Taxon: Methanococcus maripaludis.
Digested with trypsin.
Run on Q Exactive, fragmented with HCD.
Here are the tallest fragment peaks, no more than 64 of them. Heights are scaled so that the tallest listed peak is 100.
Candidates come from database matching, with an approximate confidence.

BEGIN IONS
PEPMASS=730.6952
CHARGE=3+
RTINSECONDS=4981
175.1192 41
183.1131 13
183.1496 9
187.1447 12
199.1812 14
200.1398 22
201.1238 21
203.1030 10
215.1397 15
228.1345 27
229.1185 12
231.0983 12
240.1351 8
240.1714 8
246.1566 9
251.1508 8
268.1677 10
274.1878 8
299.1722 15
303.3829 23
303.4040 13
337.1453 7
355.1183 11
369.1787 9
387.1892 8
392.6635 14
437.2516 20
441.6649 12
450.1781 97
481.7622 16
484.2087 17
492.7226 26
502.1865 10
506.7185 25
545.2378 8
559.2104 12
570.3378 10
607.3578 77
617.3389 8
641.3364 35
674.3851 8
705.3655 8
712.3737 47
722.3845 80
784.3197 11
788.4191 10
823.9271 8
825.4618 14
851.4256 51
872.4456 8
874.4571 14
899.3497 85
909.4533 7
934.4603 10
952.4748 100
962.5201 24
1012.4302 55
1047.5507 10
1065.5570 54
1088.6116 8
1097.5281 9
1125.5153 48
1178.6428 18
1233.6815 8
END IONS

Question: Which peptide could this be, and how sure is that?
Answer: C[Carbamidomethyl]GHFGPQDILITEN[Deamidated]GIYVR (prob. 0.99)

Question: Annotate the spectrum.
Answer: 175.1192 y1, 274.1878 y2, 437.2516 y3, 607.3578 y5, 722.3845 y6, 851.4256 y7, 952.4748 y8, 1065.5570 y9, 1178.6428 y10, 355.1183 b3, 502.1865 b4, 559.2104 b5, 784.3197 b7, 392.6635 b7 2+, 899.3497 b8, 450.1781 b8 2+, 1012.4302 b9, 506.7185 b9 2+, 1125.5153 b10, 934.4603 y8-H2O, 1047.5507 y9-H2O, 441.6649 b8-NH3 2+, 1097.5281 a10, 187.1447 int IT-CO, 201.1238 int DI-CO, 203.1030 int TE-CO, 215.1397 int IT, 229.1185 int DI, 231.0983 int TE

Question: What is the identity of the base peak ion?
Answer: What appears at m/z 952.4748 is y8, namely the last 8 residues (TENGIYVR), charge 1+.

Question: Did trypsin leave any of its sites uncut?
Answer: No, none.

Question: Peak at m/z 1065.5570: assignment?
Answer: m/z 1065.5570 corresponds to y9, i.e. the last 9 residues (ITENGIYVR), charge 1+.